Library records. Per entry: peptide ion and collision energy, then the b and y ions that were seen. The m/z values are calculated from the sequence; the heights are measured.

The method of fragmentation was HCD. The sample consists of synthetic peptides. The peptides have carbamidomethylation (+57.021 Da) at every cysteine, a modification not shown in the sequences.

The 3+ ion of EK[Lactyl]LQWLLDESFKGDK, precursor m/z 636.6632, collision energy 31
peak 147.113 I=551 (y1)
peak 262.140 I=121 (y2)
peak 286.158 I=207 (b4++)
peak 319.161 I=343 (y3)
peak 330.166 I=465 (b2)
peak 341.182 I=235 (y6++)
peak 379.198 I=197 (b5++)
peak 405.703 I=24 (y7++)
peak 443.250 I=205 (b3)
peak 447.256 I=263 (y4)
peak 463.217 I=200 (y8++)
peak 519.759 I=282 (y9++)
peak 571.309 I=244 (b4)
peak 576.301 I=501 (y10++)
peak 594.325 I=224 (y5)
peak 614.316 I=30 (b9++)
peak 669.340 I=85 (y11++)
peak 681.357 I=440 (y6)
peak 731.367 I=24 (b11++)
peak 733.370 I=135 (y12++)
peak 757.388 I=525 (b5)
peak 789.912 I=13 (y13++)
peak 795.414 I=17 (b12++)
peak 810.399 I=439 (y7)
peak 823.925 I=98 (b13++)
peak 870.472 I=124 (b6)
peak 889.970 I=41 (y14++)
peak 925.426 I=1000 (y8)
peak 1038.510 I=797 (y9)
peak 1151.594 I=322 (y10)
peak 1337.674 I=145 (y11)

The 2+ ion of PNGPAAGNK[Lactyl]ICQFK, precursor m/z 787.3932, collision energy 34
peak 147.113 I=1000 (y1)
peak 212.103 I=802 (b2)
peak 269.124 I=713 (b3)
peak 294.181 I=357 (y2)
peak 366.177 I=151 (b4)
peak 422.240 I=266 (y3)
peak 437.214 I=179 (b5)
peak 440.220 I=101 (b9++)
peak 508.251 I=150 (b6)
peak 679.316 I=84 (b8)
peak 681.845 I=539 (y12++)
peak 879.432 I=266 (b9)
peak 992.516 I=154 (b10)
peak 1066.535 I=340 (y8)
peak 1362.683 I=538 (y12)

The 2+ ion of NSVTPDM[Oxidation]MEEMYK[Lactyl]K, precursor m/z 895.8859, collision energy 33
peak 147.113 I=232 (y1)
peak 202.082 I=590 (b2)
peak 301.151 I=759 (b3)
peak 347.229 I=334 (y2)
peak 402.198 I=298 (b4)
peak 510.292 I=264 (y3)
peak 641.333 I=326 (y4)
peak 695.290 I=450 (y10++)
peak 745.814 I=203 (y11++)
peak 770.375 I=158 (y5)
peak 899.418 I=167 (y6)
peak 1177.494 I=176 (y8)
peak 1292.521 I=180 (y9)
peak 1389.573 I=1000 (y10)
peak 1490.621 I=218 (y11)